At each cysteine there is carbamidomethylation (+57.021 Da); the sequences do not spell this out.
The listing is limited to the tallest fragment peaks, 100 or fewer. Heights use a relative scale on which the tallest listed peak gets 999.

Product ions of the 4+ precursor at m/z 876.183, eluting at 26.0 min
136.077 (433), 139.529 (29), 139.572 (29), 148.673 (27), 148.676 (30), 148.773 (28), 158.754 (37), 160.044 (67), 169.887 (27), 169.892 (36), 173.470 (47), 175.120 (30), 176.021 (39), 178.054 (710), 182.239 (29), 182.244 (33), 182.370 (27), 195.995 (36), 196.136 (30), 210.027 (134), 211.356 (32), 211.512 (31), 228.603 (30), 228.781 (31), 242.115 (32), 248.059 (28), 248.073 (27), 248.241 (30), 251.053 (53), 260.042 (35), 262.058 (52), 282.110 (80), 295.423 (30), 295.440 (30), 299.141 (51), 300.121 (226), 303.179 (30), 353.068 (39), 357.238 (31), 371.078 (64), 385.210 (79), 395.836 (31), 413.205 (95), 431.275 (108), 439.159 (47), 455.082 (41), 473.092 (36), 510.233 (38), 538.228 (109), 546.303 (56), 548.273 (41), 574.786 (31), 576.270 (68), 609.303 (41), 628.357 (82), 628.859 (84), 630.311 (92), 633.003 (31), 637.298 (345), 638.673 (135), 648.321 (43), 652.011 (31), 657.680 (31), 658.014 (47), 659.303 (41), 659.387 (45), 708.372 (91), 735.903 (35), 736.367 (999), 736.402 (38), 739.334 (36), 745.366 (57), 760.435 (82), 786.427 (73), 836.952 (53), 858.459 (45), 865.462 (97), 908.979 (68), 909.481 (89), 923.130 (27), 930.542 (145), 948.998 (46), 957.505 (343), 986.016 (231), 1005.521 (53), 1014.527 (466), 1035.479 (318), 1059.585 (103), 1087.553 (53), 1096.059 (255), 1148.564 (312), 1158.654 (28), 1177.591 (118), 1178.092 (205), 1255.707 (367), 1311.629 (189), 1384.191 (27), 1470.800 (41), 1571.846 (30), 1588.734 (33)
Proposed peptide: HGEDVVVPSDIYYGGPSGTTSQPVEGLTLDKQR
Probability correct: 99%
Modifications: none; Matched intensity: 73%; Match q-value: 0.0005; Species: Kuenenia stuttgartiensis; Precursor neutral mass: 3500.703 Da; Residues the ladder does not order: H1-D4, P8-D10, S21-Q22, G26-L27
Identified fragments:
y1	175.12
y2	303.18
y3	431.28
y4	546.30
y5	659.39
y6	760.44
y8	930.54
y9	1059.59
y10	1158.65
y11	1255.71
y11²⁺	628.36
y13	1470.80
y13²⁺	735.90
y14	1571.85
y14²⁺	786.43
y15²⁺	836.95
y16²⁺	865.46
y17²⁺	908.98
y18²⁺	957.51
y18³⁺	638.67
y19²⁺	986.02
y19³⁺	657.68
y20²⁺	1014.53
y21²⁺	1096.06
y22²⁺	1177.59
b4	439.16
b5	538.23
b6	637.30
b7	736.37
b10	1035.48
b11	1148.56
b11²⁺	574.79
b12	1311.63
b15	1588.73
y18-NH3²⁺	949.00
y20-H2O²⁺	1005.52
y21-NH3²⁺	1087.55
a5	510.23
a6	609.30
a7	708.37
int(GPS)	242.12
int(PSD-H2O)	282.11
int(PSD)	300.12
int(PSDI)	413.21
int(PSDIY)	576.27
int(PSDIYY)	739.33
immonium Y	136.08
y11²⁺+i	628.86
y19³⁺+i	658.01
y13²⁺+i	736.40
y17²⁺+i	909.48
y22²⁺+i	1178.09

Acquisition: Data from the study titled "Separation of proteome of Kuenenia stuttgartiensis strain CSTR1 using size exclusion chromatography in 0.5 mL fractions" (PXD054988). This sample is of Candidatus Kuenenia stuttgartensis origin. The protease here was trypsin. Spectra were recorded on Orbitrap Fusion using HCD fragmentation.